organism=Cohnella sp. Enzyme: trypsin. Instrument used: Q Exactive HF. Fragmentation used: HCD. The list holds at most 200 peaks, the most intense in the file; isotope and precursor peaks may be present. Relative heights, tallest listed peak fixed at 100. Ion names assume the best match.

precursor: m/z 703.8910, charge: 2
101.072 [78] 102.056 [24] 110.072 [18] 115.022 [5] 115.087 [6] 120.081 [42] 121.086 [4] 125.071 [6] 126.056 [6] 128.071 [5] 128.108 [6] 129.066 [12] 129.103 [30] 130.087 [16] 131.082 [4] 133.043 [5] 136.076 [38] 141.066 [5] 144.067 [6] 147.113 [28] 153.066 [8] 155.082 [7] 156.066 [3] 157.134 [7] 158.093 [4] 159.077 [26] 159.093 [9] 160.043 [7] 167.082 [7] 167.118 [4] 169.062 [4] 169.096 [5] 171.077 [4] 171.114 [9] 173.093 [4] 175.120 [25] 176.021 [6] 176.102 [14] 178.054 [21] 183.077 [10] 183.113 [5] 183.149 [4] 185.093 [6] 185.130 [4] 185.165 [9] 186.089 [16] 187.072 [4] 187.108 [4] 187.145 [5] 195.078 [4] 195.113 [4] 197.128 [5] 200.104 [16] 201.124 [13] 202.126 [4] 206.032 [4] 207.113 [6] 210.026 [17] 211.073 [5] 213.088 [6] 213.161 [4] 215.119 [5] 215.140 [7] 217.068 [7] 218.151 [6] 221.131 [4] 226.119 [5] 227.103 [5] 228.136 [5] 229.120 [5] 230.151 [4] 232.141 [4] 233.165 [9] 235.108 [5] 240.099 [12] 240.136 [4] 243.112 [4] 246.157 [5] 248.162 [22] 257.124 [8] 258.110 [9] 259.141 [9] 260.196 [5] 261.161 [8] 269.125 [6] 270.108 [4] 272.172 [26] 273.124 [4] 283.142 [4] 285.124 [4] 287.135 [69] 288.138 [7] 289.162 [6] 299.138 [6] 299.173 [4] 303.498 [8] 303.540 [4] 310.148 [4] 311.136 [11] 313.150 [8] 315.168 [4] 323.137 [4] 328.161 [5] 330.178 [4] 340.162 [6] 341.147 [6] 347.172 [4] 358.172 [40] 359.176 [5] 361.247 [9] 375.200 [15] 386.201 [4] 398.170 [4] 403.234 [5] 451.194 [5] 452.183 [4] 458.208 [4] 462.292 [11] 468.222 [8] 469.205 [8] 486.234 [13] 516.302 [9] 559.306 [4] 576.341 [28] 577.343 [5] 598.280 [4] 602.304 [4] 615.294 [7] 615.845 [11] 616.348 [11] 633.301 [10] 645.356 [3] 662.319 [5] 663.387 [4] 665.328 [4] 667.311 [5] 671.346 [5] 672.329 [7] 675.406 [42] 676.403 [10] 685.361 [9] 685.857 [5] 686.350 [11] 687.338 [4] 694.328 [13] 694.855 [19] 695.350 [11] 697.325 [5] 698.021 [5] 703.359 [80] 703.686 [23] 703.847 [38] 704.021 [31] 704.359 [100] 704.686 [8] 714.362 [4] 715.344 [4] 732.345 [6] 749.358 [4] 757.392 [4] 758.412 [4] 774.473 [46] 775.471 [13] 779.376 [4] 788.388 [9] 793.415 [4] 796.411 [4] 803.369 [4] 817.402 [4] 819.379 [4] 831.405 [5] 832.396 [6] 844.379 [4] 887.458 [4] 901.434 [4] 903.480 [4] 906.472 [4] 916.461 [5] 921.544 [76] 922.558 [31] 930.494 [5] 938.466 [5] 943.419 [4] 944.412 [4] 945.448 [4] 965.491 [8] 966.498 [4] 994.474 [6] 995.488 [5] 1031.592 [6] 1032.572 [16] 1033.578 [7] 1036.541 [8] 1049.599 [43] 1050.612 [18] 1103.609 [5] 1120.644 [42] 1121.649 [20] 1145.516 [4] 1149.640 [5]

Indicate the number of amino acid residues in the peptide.
A total of 13 residues.

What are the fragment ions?
101.072 = imm(Q), 120.081 = imm(F), 121.086 = imm(F) 13C, 129.103 = y1-H2O, 130.087 = y1-NH3, 131.082 = a2, 141.066 = b2-H2O, 147.113 = y1, 158.093 = int. GQ-CO, 159.077 = b2, 186.089 = int. GQ, 187.145 = int. TL-CO, 197.128 = int. TL-H2O, 200.104 = int. QA, 215.140 = int. TL, 230.151 = y2-H2O, 248.162 = y2, 257.124 = int. GQA, 259.141 = a3, 269.125 = b3-H2O, 270.108 = b3-NH3, 287.135 = b3, 288.138 = b3 13C, 315.168 = int. VNT, 328.161 = int. QAQ, 330.178 = a4, 340.162 = b4-H2O, 341.147 = b4-NH3, 347.172 = int. AQF, 358.172 = b4, 359.176 = b4 13C, 361.247 = y3, 462.292 = y4, 468.222 = b5-H2O, 469.205 = b5-NH3, 486.234 = b5, 516.302 = y9-H2O++, 559.306 = y5-NH3, 576.341 = y5, 577.343 = y5 13C, 615.294 = b6-H2O, 615.845 = y11-H2O++, 616.348 = y11-H2O++ 13C, 633.301 = b6, 675.406 = y6, 676.403 = y6 13C, 714.362 = b7-H2O, 715.344 = b7-NH3, 774.473 = y7, 775.471 = y7 13C, 921.544 = y8, 1031.592 = y9-H2O, 1032.572 = y9-NH3, 1033.578 = y9-NH3 13C, 1049.599 = y9, 1050.612 = y9 13C, 1103.609 = y10-NH3, 1120.644 = y10, 1121.649 = y10 13C

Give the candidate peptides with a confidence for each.
  TGQAQFVVNTLTK - 99%

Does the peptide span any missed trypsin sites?
Missed cleavages: none.

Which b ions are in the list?
b2, b3, b4, b5 and b6.